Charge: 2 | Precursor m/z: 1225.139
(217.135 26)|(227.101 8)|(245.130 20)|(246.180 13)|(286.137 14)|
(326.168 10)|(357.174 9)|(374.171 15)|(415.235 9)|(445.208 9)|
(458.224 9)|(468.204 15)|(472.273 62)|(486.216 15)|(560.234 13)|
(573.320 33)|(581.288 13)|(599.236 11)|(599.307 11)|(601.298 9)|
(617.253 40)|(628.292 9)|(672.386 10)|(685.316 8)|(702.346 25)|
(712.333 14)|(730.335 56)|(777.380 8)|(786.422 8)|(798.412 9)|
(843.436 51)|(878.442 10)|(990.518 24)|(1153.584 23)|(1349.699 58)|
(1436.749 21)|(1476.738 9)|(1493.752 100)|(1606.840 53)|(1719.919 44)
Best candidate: MIEADGIIIGSPVYFGNVTPEVK [almost certain, 99%]
Modified residues: none; Elemental formula: C112H177N25O34S; Calculated mass: 2448.2610 Da; Explained intensity: 77%; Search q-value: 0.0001; Protein match: NADPH-dependent FMN reductase (Moth_1770, Q2RHL8); Location: 75-97; Order not shown by the fragments: M1-I2, G10-S11, P12-V13, F15-G16, P20-E21, V22-K23
Interpreted peaks: 1493.752 = y(14), 472.273 = y(4), 1349.699 = y(12), 730.335 = b(7), 1606.840 = y(15), 1719.919 = y(16), 617.253 = b(6), 573.320 = y(5), 217.135 = a(2), 702.346 = a(7), 990.518 = y(9), 1153.584 = y(10), 245.130 = b(2), 374.171 = b(3), 286.137 = internal-DGI, 712.333 = b(7)-18, 246.180 = y(2), 560.234 = b(5), 672.386 = y(6), 326.168 = internal-PEV, 445.208 = b(4), 1476.738 = y(14)-17, 357.174 = internal-ADGI, 227.101 = internal-PE, 786.422 = y(7)

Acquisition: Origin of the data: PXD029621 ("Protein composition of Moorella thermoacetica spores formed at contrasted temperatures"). The sample is from Moorella thermoacetica ATCC 39073. Spores lysed by bead beating, proteins given a short SDS-PAGE migration and in-gel trypsin digestion; nanoLC C18 75-min gradient on a Q Exactive Plus, data-dependent HCD, label-free spectral counting. Recorded for this sample: strain: ATCC 39073; material: spores; treatment: sporulation at 55 °C; medium: meat liver agar; extract: total spore protein extract. The proteins had been digested by trypsin. The spectra come from Exactive Plus, and fragmentation was by HCD.